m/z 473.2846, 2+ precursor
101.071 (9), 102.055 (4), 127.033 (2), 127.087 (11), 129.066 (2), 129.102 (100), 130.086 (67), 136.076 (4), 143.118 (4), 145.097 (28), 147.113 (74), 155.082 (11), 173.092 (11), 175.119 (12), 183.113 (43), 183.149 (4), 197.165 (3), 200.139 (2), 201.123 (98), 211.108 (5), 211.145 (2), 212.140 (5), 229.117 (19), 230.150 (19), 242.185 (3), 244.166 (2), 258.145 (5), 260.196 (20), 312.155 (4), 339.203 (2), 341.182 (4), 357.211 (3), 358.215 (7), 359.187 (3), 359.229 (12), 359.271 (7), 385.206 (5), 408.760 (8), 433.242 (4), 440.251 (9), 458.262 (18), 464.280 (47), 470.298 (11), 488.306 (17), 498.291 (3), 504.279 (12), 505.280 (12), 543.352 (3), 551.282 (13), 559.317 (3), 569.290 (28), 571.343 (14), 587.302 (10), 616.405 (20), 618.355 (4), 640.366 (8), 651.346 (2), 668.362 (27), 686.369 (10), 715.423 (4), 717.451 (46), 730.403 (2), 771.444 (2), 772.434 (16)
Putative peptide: EVTKEVIK (prob. 0.99)
Mods: none | Precursor error: +0.4 ppm | Matched intensity: 72% | Bond coverage: 7 of 7 | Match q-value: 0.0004 | Protein: Periplakin (PPL, O60437) | Residues: 1230-1237 | Taxon: Homo sapiens | Residues whose order the peaks leave open: none
Peaks accounted for:
- 147.113: y1
- 260.196: y2
- 359.271: y3
- 488.306: y4
- 616.405: y5
- 717.451: y6
- 359.229: y6^2
- 408.760: y7^2
- 229.117: b2
- 458.262: b4
- 587.302: b5
- 686.369: b6
- 129.102: y1-18
- 130.086: y1-17
- 242.185: y2-18
- 470.298: y4-18
- 211.108: b2-18
- 312.155: b3-18
- 440.251: b4-18
- 569.290: b5-18
- 668.362: b6-18
- 102.055: a1
- 201.123: a2
- 464.280: prec-18^2
- 212.140: internal TK-18
- 230.150: internal TK
- 258.145: internal KE
- 339.203: internal KEV-18
- 357.211: internal KEV

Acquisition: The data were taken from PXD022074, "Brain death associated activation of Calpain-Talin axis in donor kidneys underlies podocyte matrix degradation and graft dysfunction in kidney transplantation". The sample was obtained from Homo sapiens. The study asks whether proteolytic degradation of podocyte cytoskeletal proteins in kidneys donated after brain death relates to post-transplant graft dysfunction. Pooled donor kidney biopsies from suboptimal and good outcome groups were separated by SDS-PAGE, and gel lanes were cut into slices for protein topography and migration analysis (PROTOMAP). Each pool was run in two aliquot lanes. Recorded for this sample: run type: fraction series; material: kidney cortex biopsy, pooled; fraction: gel slice 05. Digestion enzyme: trypsin. For these measurements the instrument was Q Exactive HF.